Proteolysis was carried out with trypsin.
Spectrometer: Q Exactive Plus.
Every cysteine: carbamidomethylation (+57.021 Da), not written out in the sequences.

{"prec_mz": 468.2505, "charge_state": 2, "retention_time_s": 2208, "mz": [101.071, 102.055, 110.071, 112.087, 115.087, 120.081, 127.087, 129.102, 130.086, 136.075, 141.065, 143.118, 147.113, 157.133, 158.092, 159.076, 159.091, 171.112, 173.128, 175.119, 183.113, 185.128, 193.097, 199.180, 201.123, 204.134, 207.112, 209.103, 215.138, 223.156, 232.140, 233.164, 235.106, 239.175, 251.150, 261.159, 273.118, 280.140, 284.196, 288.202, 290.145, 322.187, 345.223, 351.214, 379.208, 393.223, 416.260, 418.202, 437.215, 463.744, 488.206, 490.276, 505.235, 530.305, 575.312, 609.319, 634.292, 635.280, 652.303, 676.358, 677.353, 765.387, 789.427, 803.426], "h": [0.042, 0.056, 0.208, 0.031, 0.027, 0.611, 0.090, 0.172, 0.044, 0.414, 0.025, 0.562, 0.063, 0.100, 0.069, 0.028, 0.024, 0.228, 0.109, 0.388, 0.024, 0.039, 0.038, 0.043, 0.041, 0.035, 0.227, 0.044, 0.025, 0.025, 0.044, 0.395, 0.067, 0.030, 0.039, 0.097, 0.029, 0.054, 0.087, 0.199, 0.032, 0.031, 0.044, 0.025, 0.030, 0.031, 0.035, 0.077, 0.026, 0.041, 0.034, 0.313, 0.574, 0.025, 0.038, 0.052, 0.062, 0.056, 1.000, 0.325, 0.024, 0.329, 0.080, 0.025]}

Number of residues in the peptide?
8 residues in total.

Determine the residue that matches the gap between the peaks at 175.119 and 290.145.
A residue mass of 115.027, that of aspartate (D), matches the observed gap of 115.026.

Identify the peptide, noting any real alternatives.
GLIFSQDR
Conf.: 0.99

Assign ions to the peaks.
652.303 -> y5+; 120.081 -> imm. F; 505.235 -> y4+; 143.118 -> a2+; 233.164 -> int(IF-CO); 175.119 -> y1+; 765.387 -> y6+; 171.112 -> b2+; 207.112 -> int(FS-CO); 261.159 -> int(IF); 284.196 -> b3+; 418.202 -> y3+; 158.092 -> y1-NH3+; 235.106 -> int(FS); 634.292 -> y5-H2O+; 635.280 -> y5-NH3+; 101.071 -> imm. Q; 488.206 -> y4-NH3+; 290.145 -> y2+; 112.087 -> imm. R-NH3; 273.118 -> y2-NH3+

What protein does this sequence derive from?
Mg-protoporphyrin IX chelatase (PHATRDRAFT_50740, B7FTA2), residues 520 to 527.

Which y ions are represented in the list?
y1, y2, y3, y4, y5 and y6.

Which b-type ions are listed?
b2 and b3.